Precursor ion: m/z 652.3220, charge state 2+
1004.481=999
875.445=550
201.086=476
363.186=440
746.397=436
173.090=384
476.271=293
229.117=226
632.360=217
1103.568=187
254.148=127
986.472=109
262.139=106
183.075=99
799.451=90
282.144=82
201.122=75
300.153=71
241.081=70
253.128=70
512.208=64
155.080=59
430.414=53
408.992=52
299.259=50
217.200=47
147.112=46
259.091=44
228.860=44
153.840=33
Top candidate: EAVEENGVITDK
Certainty: confident
Mass error: -0.7 ppm | Matched intensity: 88% | Cleavages seen: 9 of 11 | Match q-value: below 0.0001 | Taxon: Homo sapiens | Stretches of unproven order: E1-A2, G7-V8
Interpreted peaks: 1004.481 y9, 875.445 y8, 201.086 b2, 363.186 y3, 746.397 y7, 173.090 a2, 476.271 y4, 229.117 int. VE, 632.360 y6, 1103.568 y10, 986.472 y9-H2O, 262.139 y2, 183.075 b2-H2O, 282.144 b3-H2O, 201.122 int. VE-CO, 300.153 b3, 241.081 int. EE-H2O, 147.112 y1, 259.091 int. EE

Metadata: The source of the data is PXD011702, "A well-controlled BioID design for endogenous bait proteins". In terms of species, the sample is from Homo sapiens. Sample conditions: strain: HCT116; material: cells; treatment: doxorubicin and biotin; dose: doxorubicin 1 µM; biotin 50 µM; time: 24 h; medium: McCoy's 5A with dialyzed FBS; extract: streptavidin enrichment of biotinylated proteins. Protease: trypsin. Mass spectrometer: Q Exactive. Fragment m/z values are singly charged equivalents where a charge could be assigned, and as recorded otherwise.